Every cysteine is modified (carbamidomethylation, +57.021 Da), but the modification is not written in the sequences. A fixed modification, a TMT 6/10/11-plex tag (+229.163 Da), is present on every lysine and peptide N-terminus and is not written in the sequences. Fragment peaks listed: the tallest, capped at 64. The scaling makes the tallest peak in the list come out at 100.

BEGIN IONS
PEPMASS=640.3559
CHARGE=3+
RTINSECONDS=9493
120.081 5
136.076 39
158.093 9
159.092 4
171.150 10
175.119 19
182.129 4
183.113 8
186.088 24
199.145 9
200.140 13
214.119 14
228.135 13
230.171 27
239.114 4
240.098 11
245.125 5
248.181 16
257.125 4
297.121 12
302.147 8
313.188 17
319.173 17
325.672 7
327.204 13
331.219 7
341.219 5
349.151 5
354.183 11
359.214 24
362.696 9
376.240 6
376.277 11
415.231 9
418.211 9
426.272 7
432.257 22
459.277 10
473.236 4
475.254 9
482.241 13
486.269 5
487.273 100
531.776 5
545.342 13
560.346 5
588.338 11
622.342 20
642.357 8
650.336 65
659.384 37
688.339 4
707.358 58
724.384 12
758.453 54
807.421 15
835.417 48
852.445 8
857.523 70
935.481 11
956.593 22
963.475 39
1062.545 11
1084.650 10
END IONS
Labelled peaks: 175.119 -> y1 +R, 319.173 -> y3 +GS, 432.257 -> y4 +L, 545.342 -> y5 +L, 659.384 -> y6 +N, 758.453 -> y7 +V, 857.523 -> y8 +V, 956.593 -> y9 +V, 1084.650 -> y10 +Q, 359.214 -> b1 +E, 487.273 -> b2 +Q, 650.336 -> b3 +Y, 707.358 -> b4 +G, 835.417 -> b5 +Q, 963.475 -> b6 +Q, 1062.545 -> b7 +V, 158.093 -> y1-NH3, 245.125 -> y2-NH3, 302.147 -> y3-NH3, 415.231 -> y4-NH3, 642.357 -> y6-NH3, 331.219 -> a1, 459.277 -> a2, 622.342 -> a3, 807.421 -> a5, 935.481 -> a6, 171.150 -> int(VV-CO), 186.088 -> int(GQ), 199.145 -> int(VV), 200.140 -> int(QV-CO), 214.119 -> int(VN), 228.135 -> int(QV), 257.125 -> int(QQ), 313.188 -> int(VVN), 327.204 -> int(QVV), 341.219 -> int(NLL), 349.151 -> int(QYG), 426.272 -> int(QVVV), 136.076 -> immonium Y, 230.171 -> tag ion
Peptide call: EQYGQQVVVNLLGSR (prob. 99%)
Molecular formula: C81[13C]4H140N23[15N]O26; Monoisotopic mass: 1918.0475 Da; Cleavages seen: 13 of 14; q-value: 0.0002; Stretches of unproven order: G13-S14

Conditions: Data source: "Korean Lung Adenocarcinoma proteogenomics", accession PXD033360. The sample comes from Homo sapiens. Conditions of this sample: material: lung tissue; clinical group: never-smoker lung adenocarcinoma without EGFR or ALK alteration; extract: tryptic peptides, high-pH reversed-phase fraction, global proteome; fraction: 4. The proteins were cleaved with trypsin. Mass spectrometer: Q Exactive. Fragmentation method: HCD.